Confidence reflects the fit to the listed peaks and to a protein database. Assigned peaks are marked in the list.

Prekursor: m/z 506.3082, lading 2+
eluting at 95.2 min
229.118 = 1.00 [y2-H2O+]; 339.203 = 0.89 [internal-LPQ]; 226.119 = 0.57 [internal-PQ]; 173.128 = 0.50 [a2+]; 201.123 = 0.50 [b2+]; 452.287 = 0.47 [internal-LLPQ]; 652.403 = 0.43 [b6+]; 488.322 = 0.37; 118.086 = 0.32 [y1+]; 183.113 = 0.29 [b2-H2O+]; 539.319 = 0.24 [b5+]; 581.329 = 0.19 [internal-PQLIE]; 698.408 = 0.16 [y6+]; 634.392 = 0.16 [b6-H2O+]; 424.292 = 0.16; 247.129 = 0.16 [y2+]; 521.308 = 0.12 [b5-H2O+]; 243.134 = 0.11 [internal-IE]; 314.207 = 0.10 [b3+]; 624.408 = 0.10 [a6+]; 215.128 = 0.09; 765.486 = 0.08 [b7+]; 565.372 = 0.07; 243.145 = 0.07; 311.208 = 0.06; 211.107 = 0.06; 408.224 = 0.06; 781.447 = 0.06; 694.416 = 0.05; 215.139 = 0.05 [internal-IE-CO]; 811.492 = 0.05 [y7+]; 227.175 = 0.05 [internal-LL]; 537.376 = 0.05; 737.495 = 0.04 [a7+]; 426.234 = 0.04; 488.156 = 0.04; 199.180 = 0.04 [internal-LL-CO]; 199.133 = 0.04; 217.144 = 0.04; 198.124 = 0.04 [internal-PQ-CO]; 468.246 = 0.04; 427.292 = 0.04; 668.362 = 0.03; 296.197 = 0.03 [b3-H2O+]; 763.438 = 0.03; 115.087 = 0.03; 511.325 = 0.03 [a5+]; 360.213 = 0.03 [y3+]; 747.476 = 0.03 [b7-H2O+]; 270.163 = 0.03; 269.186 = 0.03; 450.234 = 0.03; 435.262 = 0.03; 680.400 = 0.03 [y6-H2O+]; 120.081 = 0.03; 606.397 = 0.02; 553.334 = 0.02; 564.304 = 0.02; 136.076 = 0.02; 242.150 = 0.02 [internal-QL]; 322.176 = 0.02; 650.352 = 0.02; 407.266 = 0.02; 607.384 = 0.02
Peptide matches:
* SLLPQLIEV (confidence 0.99)
Mods: none
Formula: C47H82N10O14
Calculated monoisotopic mass: 1010.6012 Da
Bond coverage: 6 of 8
Species: Homo sapiens
Neutral mass: 1010.602 Da
Order taken from the database: S1-L2, P4-Q5

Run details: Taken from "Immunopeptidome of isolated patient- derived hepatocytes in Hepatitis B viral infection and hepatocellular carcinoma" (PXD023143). This sample is of Homo sapiens origin. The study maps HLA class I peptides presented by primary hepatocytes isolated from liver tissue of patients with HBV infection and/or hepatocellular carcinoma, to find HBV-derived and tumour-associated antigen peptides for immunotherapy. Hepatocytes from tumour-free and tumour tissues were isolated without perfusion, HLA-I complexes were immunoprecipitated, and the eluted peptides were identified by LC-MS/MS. The sample: extract: HLA-I bound peptides (immunoprecipitation). A protease was not used on the sample before the peptides were measured. Acquisition details: instrument Orbitrap Fusion Lumos, fragmentation HCD.